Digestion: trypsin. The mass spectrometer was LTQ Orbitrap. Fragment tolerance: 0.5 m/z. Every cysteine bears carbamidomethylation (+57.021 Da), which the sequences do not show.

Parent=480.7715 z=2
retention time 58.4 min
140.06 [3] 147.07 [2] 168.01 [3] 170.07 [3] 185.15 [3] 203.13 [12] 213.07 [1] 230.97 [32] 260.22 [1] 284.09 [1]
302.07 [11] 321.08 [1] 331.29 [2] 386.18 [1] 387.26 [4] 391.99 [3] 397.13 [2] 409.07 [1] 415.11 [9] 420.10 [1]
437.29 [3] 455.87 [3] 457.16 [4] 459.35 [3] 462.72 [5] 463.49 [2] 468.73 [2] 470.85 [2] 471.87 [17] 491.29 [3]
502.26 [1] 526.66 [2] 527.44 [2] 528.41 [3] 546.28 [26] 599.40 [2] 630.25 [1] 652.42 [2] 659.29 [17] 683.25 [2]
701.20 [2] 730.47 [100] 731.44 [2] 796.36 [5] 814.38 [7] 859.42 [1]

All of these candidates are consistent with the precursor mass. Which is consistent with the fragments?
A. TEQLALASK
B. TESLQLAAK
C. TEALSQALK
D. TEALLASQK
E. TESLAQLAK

C (TEALSQALK).

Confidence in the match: confident, 99%
Ion assignments:
730.47 → y7+
230.97 → b2+
546.28 → y5+
659.29 → y6+
471.87 → precursor-H2O++
203.13 → a2+
302.07 → b3+
415.11 → b4+
814.38 → b8+
796.36 → b8-H2O+
387.26 → a4+
459.35 → y4+
528.41 → y5-H2O+
701.20 → b7+
683.25 → b7-H2O+
731.44 → y7+ isotope